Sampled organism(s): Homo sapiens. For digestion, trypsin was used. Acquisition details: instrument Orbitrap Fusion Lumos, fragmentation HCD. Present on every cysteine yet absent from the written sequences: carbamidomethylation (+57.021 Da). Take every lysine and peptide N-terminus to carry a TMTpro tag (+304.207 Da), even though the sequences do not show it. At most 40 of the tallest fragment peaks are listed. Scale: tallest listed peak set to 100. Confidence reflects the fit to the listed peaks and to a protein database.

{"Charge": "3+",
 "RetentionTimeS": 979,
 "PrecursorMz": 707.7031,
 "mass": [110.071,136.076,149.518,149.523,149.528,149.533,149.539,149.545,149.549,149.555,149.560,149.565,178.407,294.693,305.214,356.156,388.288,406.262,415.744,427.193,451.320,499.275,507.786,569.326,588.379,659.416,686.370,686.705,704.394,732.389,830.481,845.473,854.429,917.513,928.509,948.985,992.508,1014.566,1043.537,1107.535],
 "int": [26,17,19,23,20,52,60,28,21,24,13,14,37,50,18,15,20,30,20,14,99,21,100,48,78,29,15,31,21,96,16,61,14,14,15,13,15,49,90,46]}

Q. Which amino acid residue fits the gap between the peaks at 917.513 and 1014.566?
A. That is a gap of 97.053, so it matches proline (P) (residue mass 97.053).

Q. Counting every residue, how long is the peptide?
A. It has 13 residues.

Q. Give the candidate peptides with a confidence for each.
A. TYYLM[+15.9949]DPSGNAHK
Confidence: 99%

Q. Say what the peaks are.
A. 451.320 (y1) | 588.379 (y2) | 294.693 (y2++) | 659.416 (y3) | 830.481 (y5) | 415.744 (y5++) | 917.513 (y6) | 1014.566 (y7) | 507.786 (y7++) | 406.262 (b1) | 569.326 (b2) | 732.389 (b3) | 845.473 (b4) | 992.508 (b5) | 1107.535 (b6) | 499.275 (y7-NH3++) | 928.509 (b5-CH4SO) | 1043.537 (b6-CH4SO) | 704.394 (a3) | 686.370 (parent-CH4SO+++) | 356.156 (PSGN internal) | 427.193 (PSGNA internal) | 110.071 (imm H) | 136.076 (imm Y) | 305.214 (tag ion) | 686.705 (parent-CH4SO+++ isotope)

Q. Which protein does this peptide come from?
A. 3-phosphoinositide-dependent protein kinase 1 (PDPK1, O15530), residues 522 to 534.

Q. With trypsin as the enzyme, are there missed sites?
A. No site was missed.

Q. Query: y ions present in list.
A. y1, y2, y3, y5, y6 and y7.

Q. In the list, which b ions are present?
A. b1, b2, b3, b4, b5 and b6.